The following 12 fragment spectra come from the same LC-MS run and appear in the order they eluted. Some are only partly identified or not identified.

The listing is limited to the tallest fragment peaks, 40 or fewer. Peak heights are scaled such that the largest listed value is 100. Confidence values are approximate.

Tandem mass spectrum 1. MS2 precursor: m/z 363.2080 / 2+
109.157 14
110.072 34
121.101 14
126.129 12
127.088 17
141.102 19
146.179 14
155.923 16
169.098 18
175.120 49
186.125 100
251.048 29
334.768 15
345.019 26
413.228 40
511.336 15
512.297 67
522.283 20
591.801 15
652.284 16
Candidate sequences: no peptide assigned

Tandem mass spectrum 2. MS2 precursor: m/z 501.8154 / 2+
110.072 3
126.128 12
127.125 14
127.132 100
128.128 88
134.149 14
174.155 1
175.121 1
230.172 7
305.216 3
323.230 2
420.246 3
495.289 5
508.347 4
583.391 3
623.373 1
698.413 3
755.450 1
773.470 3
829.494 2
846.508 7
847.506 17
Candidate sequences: none found

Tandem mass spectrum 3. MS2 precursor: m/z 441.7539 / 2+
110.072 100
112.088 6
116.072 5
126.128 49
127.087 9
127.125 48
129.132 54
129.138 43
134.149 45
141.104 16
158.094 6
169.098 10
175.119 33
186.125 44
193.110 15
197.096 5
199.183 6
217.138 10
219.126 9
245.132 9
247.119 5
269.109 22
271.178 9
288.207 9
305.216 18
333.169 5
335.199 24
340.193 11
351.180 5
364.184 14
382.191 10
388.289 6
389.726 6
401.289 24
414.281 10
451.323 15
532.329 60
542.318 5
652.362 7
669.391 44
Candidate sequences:
#1 NVHMLLR | 90%
Protein match: Trafficking protein particle complex subunit 10 (Trappc10, Q3TLI0)
Matched peaks:
175.119: y1
288.207: y2
401.289: y3
532.329: y4
669.391: y5
335.199: y5(2+)
351.180: b3
158.094: y1-17
271.178: y2-17
652.362: y5-17
197.096: b2-17
333.169: b3-18
186.125: a2
217.138: int. ML-28
245.132: int. ML
269.109: int. HM
382.191: int. HML
110.072: Imm-H
112.088: Imm-R-17

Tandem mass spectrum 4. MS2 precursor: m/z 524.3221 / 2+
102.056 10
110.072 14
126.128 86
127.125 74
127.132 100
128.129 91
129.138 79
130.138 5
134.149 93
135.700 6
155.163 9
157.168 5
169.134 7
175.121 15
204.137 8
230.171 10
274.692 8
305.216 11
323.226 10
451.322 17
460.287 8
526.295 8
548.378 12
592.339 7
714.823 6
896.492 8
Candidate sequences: unidentified

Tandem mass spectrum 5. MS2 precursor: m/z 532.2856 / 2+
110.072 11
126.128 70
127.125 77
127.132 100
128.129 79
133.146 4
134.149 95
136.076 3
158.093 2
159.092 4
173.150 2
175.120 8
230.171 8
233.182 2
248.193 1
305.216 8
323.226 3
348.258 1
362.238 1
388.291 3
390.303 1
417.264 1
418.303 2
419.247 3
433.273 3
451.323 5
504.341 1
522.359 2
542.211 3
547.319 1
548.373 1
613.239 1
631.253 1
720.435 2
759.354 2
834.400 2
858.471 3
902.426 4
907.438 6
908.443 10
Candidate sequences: unassigned

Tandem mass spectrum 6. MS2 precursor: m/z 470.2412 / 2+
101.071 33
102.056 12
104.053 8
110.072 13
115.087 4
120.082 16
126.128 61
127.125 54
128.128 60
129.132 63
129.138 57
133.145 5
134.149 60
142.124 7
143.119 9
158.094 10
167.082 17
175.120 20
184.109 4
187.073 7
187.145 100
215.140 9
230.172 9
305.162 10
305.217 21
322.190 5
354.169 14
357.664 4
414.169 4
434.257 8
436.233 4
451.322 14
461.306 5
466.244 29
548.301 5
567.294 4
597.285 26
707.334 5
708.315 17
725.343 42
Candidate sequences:
#1 TIQMGSFR | 90%
Protein match: Protein canopy homolog 2 (Cnpy2, Q9QXT0)
Matched peaks:
175.120: y1
322.190: y2
466.244: y4
597.285: y5
725.343: y6
215.140: b2
158.094: y1-17
305.162: y2-17
707.334: y6-18
708.315: y6-17
354.169: y6-18(2+)
187.145: a2
101.071: Imm-Q
104.053: Imm-M
120.082: Imm-F

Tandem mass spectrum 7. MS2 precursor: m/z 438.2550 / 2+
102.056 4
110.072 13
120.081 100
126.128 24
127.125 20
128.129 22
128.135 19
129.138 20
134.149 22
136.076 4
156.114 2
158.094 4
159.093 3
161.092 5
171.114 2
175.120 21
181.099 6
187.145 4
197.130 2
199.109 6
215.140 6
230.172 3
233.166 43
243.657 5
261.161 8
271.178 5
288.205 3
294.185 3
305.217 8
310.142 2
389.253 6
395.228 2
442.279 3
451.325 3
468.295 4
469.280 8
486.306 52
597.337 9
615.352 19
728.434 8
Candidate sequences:
#1 FLEPTLR | 95%
Protein match: Aspartate--tRNA ligase, cytoplasmic (Dars1, Q922B2)
Matched peaks:
175.120: y1
288.205: y2
389.253: y3
486.306: y4
243.657: y4(2+)
615.352: y5
728.434: y6
261.161: b2
158.094: y1-17
271.178: y2-17
468.295: y4-18
469.280: y4-17
597.337: y5-18
233.166: a2
171.114: int. PT-28
181.099: int. PT-18
187.145: int. TL-28
197.130: int. TL-18
199.109: int. PT
215.140: int. TL
102.056: Imm-E
120.081: Imm-F

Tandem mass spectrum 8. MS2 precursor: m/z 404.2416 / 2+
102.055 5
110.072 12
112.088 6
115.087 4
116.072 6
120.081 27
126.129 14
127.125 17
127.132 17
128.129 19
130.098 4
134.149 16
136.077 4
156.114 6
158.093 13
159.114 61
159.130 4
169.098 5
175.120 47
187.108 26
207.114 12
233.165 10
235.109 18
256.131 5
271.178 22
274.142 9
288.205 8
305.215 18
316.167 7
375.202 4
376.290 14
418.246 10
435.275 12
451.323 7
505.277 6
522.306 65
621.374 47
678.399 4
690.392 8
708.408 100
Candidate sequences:
#1 VSVSFIR | 95%
Protein match: Unconventional myosin-Va (Myo5a, Q99104)
Matched peaks:
175.120: y1
288.205: y2
435.275: y3
522.306: y4
621.374: y5
708.408: y6
187.108: b2
158.093: y1-17
271.178: y2-17
418.246: y3-17
505.277: y4-17
690.392: y6-18
169.098: b2-18
159.114: a2
207.114: int. SF-28
235.109: int. SF
256.131: int. SVS-18
274.142: int. SVS
112.088: Imm-R-17
120.081: Imm-F

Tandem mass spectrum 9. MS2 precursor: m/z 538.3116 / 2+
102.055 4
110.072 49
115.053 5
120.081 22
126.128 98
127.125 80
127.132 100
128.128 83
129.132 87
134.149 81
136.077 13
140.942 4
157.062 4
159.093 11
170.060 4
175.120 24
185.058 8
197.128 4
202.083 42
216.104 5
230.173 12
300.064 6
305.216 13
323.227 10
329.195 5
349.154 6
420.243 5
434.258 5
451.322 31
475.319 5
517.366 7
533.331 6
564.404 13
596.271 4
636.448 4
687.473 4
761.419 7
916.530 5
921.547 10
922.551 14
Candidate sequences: unknown

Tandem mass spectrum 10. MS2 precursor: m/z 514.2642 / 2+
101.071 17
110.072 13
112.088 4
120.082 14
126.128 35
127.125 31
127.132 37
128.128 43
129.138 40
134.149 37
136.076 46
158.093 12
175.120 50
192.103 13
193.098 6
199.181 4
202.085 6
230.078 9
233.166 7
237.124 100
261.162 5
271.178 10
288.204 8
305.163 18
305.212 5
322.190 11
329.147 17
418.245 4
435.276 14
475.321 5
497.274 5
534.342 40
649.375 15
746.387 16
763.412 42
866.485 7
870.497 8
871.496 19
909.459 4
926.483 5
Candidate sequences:
#1 TYNDVLFR | 99%
Protein match: Claudin domain-containing protein 1 (Cldnd1, Q9CQX5)
Matched peaks:
175.120: y1
322.190: y2
435.276: y3
534.342: y4
649.375: y5
763.412: y6
926.483: y7
158.093: y1-17
305.163: y2-17
418.245: y3-17
746.387: y6-17
909.459: y7-17
237.124: a2
202.085: int. ND-28
230.078: int. ND
233.166: int. LF-28
261.162: int. LF
329.147: int. NDV
112.088: Imm-R-17
120.082: Imm-F
136.076: Imm-Y

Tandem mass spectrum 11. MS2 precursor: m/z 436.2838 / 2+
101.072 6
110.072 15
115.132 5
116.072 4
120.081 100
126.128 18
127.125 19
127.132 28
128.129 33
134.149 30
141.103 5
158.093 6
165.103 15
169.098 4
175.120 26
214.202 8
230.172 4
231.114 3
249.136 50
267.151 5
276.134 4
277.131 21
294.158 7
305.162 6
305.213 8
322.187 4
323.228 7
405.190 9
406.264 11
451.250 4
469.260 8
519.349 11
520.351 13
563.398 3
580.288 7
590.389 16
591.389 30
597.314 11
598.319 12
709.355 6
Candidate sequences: none found

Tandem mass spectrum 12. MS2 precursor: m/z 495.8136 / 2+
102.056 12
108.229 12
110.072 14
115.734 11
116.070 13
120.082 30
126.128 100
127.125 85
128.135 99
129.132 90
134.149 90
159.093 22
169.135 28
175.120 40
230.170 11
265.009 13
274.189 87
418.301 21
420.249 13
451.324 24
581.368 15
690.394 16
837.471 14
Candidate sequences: no confident match

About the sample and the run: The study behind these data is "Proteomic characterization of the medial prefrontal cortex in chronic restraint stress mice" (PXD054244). Species sampled: Mus musculus. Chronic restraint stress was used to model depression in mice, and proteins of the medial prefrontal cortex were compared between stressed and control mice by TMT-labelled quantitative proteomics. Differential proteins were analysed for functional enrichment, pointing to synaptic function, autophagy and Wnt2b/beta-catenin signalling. Conditions of this sample: material: medial prefrontal cortex. Digest: trypsin. The experiment used Orbitrap Fusion Lumos as its mass spectrometer.